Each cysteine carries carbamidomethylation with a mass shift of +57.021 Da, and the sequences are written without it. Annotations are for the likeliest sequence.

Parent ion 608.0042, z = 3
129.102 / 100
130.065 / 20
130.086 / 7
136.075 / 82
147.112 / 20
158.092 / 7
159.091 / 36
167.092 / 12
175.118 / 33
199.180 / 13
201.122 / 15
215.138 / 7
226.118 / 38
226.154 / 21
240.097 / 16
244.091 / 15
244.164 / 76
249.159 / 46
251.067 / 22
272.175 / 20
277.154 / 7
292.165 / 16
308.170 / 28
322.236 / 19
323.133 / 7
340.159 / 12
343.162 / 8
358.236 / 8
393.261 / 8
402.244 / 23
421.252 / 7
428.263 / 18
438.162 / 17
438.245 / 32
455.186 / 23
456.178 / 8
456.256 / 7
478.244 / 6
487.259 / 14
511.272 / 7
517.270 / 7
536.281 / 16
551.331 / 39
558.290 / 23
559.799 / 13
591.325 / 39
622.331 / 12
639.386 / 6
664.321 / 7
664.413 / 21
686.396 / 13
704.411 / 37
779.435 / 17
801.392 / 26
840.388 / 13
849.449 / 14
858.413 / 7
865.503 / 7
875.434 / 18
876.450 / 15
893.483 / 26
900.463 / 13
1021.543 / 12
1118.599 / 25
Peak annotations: y(1) at 147.11, y(2) at 244.16, y(4) at 438.25, y(5) at 551.33, y(6) at 664.41, y(7) at 779.44, y(8) at 893.48, y(9) at 1021.54, y(9)^2+ at 511.27, y(10) at 1118.60, y(10)^2+ at 559.80, b(2) at 277.15, b(4) at 591.33, b(5) at 704.41, y(1)-18 at 129.10, y(1)-17 at 130.09, y(2)-18 at 226.15, y(8)-17 at 876.45, b(5)-18 at 686.40, b(7)-18^2+ at 456.26, a(2) at 249.16, internal PQ at 226.12, internal YK at 292.17, internal LGH at 308.17, internal PQN at 340.16, internal NDL at 343.16, internal LLGH at 421.25, internal KWL at 428.26, internal PQND at 455.19, internal YKW at 478.24, Y immonium at 136.08, W immonium at 159.09
Peptide call: LYKWLPQNDLLGHPK
Match probability: 65%
Other candidates: LYKWIPQNDLLGHPK [35%]
Leucine and isoleucine cannot be told apart here.
Neutral mass: 1820.991 Da

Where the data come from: This sample is of Homo sapiens origin. The sample: material: colon mucosa biopsy (sigmoid); clinical group: ulcerative colitis (non-inflamed tissue); method: nanoLC C18, Q Exactive Plus, positive DDA, label-free. The digestion used trypsin. Note that fragmentation was by HCD.